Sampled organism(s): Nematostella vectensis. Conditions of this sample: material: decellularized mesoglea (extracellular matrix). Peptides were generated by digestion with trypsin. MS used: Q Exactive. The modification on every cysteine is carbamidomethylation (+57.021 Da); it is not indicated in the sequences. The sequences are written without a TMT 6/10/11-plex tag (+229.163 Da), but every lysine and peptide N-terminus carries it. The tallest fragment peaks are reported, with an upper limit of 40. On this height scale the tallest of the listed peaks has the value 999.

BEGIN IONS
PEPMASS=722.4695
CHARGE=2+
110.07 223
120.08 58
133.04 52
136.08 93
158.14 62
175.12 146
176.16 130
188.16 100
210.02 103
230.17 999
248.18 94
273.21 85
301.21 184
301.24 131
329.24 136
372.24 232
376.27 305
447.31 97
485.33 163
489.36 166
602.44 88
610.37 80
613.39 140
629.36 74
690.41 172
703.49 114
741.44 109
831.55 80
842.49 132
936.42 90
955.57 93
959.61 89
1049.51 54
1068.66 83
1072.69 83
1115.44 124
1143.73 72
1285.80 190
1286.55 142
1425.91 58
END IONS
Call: AALQQTILK (confidence 99%)
Elemental formula: C60[13C]8H120N14[15N]2O17
Precursor error: +1.2 ppm
Protein's organism: Nematostella vectensis
Precursor neutral mass: 1442.924 Da
Order taken from the database: none
Assigned peaks: y(1) at 376.27; y(2) at 489.36; y(3) at 602.44; y(4) at 703.49; y(5) at 831.55; y(6) at 959.61; y(7) at 1072.69; y(8) at 1143.73; b(1) at 301.21; b(2) at 372.24; b(3) at 485.33; b(4) at 613.39; b(5) at 741.44; b(6) at 842.49; b(7) at 955.57; b(8) at 1068.66; a(1) at 273.21; tag ion at 230.17